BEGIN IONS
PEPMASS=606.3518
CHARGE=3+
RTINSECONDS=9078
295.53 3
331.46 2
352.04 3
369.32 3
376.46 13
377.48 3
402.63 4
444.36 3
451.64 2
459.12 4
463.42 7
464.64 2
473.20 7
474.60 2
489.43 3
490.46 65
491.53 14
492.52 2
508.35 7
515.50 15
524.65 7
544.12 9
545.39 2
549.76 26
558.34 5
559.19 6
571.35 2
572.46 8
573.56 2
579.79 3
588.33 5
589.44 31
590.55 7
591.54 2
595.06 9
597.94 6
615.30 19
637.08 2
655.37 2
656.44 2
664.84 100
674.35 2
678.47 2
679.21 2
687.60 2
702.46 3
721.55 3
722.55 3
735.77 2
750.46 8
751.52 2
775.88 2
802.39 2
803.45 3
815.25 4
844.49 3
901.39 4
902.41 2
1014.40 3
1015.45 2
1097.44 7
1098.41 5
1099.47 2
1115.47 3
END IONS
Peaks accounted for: 376.46 y1, 490.46 y2, 589.44 y3, 702.46 y4, 637.08 y9++, 444.36 b4, 545.39 b5, 802.39 b7, 615.30 b11++, 664.84 b12++, 721.55 b13++, 656.44 b6-H2O, 572.46 y8++ or y3-NH3, 377.48 y1 M+1, 491.53 y2 M+1, 590.55 y3 M+1
What it could be:
1. VAC[Carbamidomethyl]ITEQVLTLVNK[TMT6plex] 0.99
Formula: C77[13C]4H142N19[15N]O24S | Mass error: +0.3 ppm | Matched intensity: 56% | Bonds covered: 7 of 13 | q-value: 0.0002 | Source protein: Dolichyl-diphosphooligosaccharide--protein glycosyltransferase subunit 1 (Rpn1, Q91YQ5) | Position in protein: 476-489 | Species: Mus musculus | Residues the ladder does not order: V1-I4, E6-Q7, V8-T10

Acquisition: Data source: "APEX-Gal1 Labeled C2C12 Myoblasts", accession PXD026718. Species: Mus musculus. Recorded for this sample: strain: C2C12; material: myoblast cells; treatment: APEX-galectin-1 proximity labeling; extract: streptavidin enrichment of biotinylated proteins. Enzymatic digestion was performed using trypsin. Setup: Orbitrap Fusion, CID. Fragment m/z values are accurate only to about 0.5.